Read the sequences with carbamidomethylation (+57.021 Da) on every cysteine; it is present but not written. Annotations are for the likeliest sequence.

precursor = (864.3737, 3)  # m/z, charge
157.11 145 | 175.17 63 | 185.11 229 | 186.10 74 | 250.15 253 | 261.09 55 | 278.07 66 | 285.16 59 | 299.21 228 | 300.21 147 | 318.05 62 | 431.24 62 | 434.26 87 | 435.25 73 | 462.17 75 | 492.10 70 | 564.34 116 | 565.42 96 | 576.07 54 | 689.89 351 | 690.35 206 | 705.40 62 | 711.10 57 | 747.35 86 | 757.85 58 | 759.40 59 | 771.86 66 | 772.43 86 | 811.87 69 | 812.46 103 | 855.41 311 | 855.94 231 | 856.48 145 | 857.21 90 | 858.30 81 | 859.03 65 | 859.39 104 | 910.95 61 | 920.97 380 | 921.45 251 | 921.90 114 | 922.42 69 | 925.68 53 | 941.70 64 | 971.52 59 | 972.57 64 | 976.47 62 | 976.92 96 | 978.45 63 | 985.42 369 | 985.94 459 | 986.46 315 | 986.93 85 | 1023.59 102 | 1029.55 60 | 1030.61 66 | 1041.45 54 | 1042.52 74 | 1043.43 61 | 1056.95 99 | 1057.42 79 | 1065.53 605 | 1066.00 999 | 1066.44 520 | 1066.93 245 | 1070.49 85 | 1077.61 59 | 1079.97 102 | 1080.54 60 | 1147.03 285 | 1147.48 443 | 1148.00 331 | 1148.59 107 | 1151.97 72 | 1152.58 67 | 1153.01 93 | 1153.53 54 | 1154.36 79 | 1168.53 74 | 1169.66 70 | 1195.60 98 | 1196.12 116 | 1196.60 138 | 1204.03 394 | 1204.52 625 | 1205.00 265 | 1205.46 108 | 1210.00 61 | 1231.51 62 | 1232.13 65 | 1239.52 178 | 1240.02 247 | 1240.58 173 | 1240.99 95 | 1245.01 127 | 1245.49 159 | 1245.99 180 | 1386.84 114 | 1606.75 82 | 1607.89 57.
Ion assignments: 157.11 -> a2+ or y1-H2O+ | 175.17 -> y1+ | 185.11 -> b2+ | 299.21 -> b3+ | 434.26 -> a4+ | 462.17 -> b4+ | 564.34 -> y4+ | 689.89 -> y11++ | 747.35 -> y12++ | 811.87 -> y13++ | 855.41 -> y14++ | 920.97 -> y15++ | 976.47 -> y16-H2O++ | 978.45 -> y8+ | 985.42 -> y16++ | 1065.53 -> y17++ | 1080.54 -> b9-H2O+ | 1147.03 -> y18++ | 1152.58 -> b19++ | 1204.03 -> y19++ | 1239.52 -> y20++
Best candidate: LANYCEMSEDERDDAIDEFIR
Certainty: 0.99
PTMs: only the fixed ones
Calculated monoisotopic mass: 2590.0952 Da
Precursor error: +1.6 ppm
Bonds covered: 14 of 20
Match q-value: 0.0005
From protein: Periplasmic ligand-binding sensor protein (Nmar_0363, A9A475)
Location: 123-143
Neutral mass: 2590.099 Da
Residues the ladder does not order: E11-D13, D14-D17, E18-F19

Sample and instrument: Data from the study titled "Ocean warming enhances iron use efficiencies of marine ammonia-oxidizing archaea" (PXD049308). Species sampled: Nitrosopumilus maritimus SCM1. The sample: strain: SCM1; material: whole cells; medium: trace metal clean medium with 1 mM ammonia. Enzymatic digestion was performed using trypsin. Instrument: Orbitrap Fusion. Fragment m/z values are accurate only to about 0.5.